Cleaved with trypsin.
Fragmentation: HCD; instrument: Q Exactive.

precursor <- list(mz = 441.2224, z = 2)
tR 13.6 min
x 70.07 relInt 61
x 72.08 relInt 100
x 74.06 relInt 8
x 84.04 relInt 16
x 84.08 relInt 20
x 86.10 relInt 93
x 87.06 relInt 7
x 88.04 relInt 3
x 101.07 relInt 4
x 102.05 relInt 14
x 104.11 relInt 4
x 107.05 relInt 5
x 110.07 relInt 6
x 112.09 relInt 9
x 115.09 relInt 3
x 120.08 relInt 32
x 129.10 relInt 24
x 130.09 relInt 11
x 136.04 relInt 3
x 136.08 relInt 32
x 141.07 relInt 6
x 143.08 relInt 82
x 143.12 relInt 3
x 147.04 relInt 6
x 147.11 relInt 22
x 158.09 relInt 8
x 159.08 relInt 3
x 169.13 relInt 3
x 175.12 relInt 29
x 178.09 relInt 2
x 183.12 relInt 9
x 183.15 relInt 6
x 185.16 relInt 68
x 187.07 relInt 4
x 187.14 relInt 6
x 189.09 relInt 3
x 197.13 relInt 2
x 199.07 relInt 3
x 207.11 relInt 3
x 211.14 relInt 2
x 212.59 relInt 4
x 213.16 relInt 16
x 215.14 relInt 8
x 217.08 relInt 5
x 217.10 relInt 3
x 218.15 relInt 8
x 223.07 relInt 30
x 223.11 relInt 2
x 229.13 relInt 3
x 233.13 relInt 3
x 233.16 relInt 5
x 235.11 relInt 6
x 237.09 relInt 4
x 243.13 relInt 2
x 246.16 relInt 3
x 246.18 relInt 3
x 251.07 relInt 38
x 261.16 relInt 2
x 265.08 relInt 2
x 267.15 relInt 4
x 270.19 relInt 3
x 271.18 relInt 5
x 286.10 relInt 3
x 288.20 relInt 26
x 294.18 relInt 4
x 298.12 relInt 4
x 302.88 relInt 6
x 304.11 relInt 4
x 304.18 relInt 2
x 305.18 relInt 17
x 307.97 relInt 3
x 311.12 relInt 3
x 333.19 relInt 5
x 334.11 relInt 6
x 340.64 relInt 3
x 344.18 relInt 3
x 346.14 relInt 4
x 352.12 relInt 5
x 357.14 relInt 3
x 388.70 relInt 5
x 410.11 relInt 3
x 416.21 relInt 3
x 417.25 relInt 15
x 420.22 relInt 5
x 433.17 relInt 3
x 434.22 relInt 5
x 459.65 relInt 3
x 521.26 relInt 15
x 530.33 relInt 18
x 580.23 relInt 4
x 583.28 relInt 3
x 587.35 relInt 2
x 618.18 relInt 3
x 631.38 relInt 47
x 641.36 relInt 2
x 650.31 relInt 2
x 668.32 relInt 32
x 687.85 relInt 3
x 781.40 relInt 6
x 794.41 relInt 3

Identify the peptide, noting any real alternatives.
SM[Dioxidation]TLEIR - probable

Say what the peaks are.
T immonium 74.06, E-H2O immonium 84.04, L/I immonium 86.10, E immonium 102.05, R-NH3 immonium 112.09, y1-NH3 158.09, y1 175.12, a2 223.07, b2 251.07, y2-H2O 270.19, y2-NH3 271.18, y2 288.20, b3-H2O 334.11, int. TLE 344.18, b3 352.12, y6-H2O^2+ 388.70, y3 417.25, y4 530.33, y5 631.38, y6 794.41

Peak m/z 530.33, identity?
Peak at m/z 530.33, assigned y4: the last 4 residues (LEIR), charge 1+.

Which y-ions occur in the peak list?
y1, y2, y3, y4, y5 and y6.

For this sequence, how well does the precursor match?
Using the theoretical m/z of 441.2235, one obtains an error of -2.5 ppm.